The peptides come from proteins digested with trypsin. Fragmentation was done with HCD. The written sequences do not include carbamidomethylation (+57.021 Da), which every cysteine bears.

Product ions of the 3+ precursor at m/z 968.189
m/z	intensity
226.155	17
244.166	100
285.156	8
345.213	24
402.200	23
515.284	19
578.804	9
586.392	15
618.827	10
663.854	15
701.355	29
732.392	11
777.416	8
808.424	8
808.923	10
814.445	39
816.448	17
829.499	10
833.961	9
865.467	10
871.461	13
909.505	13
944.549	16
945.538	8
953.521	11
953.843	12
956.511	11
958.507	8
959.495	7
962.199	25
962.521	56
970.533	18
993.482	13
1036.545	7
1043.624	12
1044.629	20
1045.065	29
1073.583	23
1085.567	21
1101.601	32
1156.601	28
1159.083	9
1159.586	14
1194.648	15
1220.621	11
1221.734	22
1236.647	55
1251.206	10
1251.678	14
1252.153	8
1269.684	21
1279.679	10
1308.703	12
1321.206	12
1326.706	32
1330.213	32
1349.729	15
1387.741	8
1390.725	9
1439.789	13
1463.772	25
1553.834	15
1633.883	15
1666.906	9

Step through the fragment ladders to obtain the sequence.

Precursor record: m/z 968.189 | charge 3+ | neutral mass 2901.545 Da.

y series | from C-terminus | start H2O + H+ (19.018):
y2 244.166: +225.148 = a gap consistent with K + P
y3 345.213: +101.047 = T
y5 586.392: +241.179 = a gap consistent with K + L/I
y7 816.448: +230.056 = perhaps D + D
y8 944.549: +128.101 = K
y9 1073.583: +129.034 = E
y10 1236.647: +163.064 = Y
y11 1349.729: +113.082 = L/I
y12 1463.772: +114.043 = N
y14 1633.883: +170.111 = a gap consistent with A + V, or G + L/I
From the last y ion to the intact peptide (MH+): 1268.67 = a stretch that the mass alone does not identify

b series, N-terminal end first, starting from the mass of a proton (1.007):
b(n) 402.200: +401.193 = a stretch that the mass alone does not identify
b(n) 515.284: +113.084 = L/I
b(n) 701.355: +186.071 = W
b(n) 814.445: +113.090 = L/I
b(n) 871.461: +57.016 = G
b(n) 970.533: +99.072 = V
b(n) 1085.567: +115.034 = D
b(n) 1156.601: +71.034 = A
b(n) 1269.684: +113.083 = L/I
b(n) 1326.706: +57.022 = G
b(n) 1439.789: +113.083 = L/I
b(n) 1553.834: +114.045 = N
b(n) 1666.906: +113.072 = L/I

The steps fix [gap 401.193]LWLGVDALGLNLYEK[gap 230.056][gap 241.179]T[gap 225.148], where a mass stands for residues that they leave open. I and L are not distinguished.

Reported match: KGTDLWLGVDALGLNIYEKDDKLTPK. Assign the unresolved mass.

401.193 = KGTD (calculated 401.191)
230.056 = DD (calculated 230.054)
241.179 = KL (calculated 241.179)
225.148 = PK (calculated 225.148)
Total: 2901.549 Da calculated, 2901.545 Da from the precursor.

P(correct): 0.99
Labelled peaks: y2+ 244.166, y3+ 345.213, y5+ 586.392, y7+ 816.448, y8+ 944.549, y9+ 1073.583, y10+ 1236.647, y10++ 618.827, y11+ 1349.729, y12+ 1463.772, y12++ 732.392, y14+ 1633.883, y16++ 909.505, y19++ 1045.065, y20++ 1101.601, y21++ 1194.648, y23++ 1308.703, y25++ 1387.741, b4+ 402.200, b5+ 515.284, b6+ 701.355, b7+ 814.445, b8+ 871.461, b9+ 970.533, b10+ 1085.567, b11+ 1156.601, b11++ 578.804, b12+ 1269.684, b13+ 1326.706, b13++ 663.854, b14+ 1439.789, b15+ 1553.834, b15++ 777.416, b16+ 1666.906, b16++ 833.961, b21++ 1159.083, b23++ 1279.679, b24++ 1330.213, y2-H2O+ 226.155, y14-NH3++ 808.923, y15-NH3++ 865.467, y17-NH3++ 958.507, y19-NH3++ 1036.545, b9-NH3+ 953.521, b12-H2O+ 1251.678, b24-H2O++ 1321.206, p-H2O+++ 962.199, p-NH3+++ 962.521, int. GLN 285.156, b21++ iso1 1159.586